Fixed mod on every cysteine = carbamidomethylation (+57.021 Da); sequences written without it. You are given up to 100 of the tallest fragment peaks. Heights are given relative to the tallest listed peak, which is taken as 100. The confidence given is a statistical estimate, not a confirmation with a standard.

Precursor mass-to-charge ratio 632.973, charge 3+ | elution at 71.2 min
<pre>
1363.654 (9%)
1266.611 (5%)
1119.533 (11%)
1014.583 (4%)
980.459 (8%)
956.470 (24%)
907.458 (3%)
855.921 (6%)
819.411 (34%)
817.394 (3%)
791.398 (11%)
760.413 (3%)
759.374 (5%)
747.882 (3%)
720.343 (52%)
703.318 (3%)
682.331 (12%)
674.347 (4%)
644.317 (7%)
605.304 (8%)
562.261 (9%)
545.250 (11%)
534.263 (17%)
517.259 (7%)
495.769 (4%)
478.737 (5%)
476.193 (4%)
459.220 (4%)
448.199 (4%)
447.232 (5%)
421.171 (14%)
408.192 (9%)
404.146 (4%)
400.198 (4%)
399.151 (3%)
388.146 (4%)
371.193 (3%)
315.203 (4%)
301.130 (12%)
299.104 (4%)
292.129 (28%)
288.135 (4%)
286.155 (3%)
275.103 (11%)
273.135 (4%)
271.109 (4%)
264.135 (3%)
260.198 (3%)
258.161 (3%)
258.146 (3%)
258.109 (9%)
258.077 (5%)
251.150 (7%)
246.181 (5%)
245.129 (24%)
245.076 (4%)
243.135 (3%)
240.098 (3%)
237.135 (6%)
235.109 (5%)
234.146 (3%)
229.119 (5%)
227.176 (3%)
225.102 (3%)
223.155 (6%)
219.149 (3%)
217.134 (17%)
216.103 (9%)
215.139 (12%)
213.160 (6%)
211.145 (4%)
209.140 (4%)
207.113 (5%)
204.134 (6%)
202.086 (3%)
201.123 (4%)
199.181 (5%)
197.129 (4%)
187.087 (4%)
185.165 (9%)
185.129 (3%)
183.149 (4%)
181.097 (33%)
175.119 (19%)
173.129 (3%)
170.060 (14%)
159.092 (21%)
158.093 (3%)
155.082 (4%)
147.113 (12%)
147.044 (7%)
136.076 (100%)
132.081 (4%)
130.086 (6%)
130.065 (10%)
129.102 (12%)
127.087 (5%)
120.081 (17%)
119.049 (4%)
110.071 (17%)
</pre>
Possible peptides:
* YQEIPFYHVWSGSQR: near certain, 99%
Theoretical neutral mass: 1895.8955 Da
Explained intensity: 61%
Bond coverage: 10 of 14
Observed mass: 1895.897 Da
Assignments: H immonium 110.071; F immonium 120.081; Y immonium 136.076; y1-17 158.093; W immonium 159.092; y1 175.119; internal-IP-28 183.149; internal-HV-28 209.140; internal-IP 211.145; internal-EI-28 215.139; internal-PF-28 217.134; internal-HV 237.135; internal-QE-18 240.098; internal-EI 243.135; internal-PF 245.129; internal-QE 258.109; internal-VW-28 258.161; a2 264.135; internal-YH-28 273.135; b2-17 275.103; internal-VW 286.155; b2 292.129; internal-YH 301.130; internal-QEI 371.193; internal-YHV 400.198; b3-17 404.146; internal-PFY 408.192; b3 421.171; y4 447.232; internal-FYH 448.199; y8^2 478.737; internal-PFYH 545.250; internal-PFYHV 644.317; b10^2 682.331; y6-17 703.318; y6 720.343; y7 819.411; y8 956.470; y9 1119.533; y10 1266.611; b10 1363.654

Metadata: The sample is from Homo sapiens. Sample details: clinical group: histologically normal; time: adult; material: frontal cortex; extract: SDS-PAGE gel protein fractionation; method: gel fractionation, LTQ Orbitrap Elite; fraction: 07. Proteins were digested with trypsin. Fragmentation | HCD.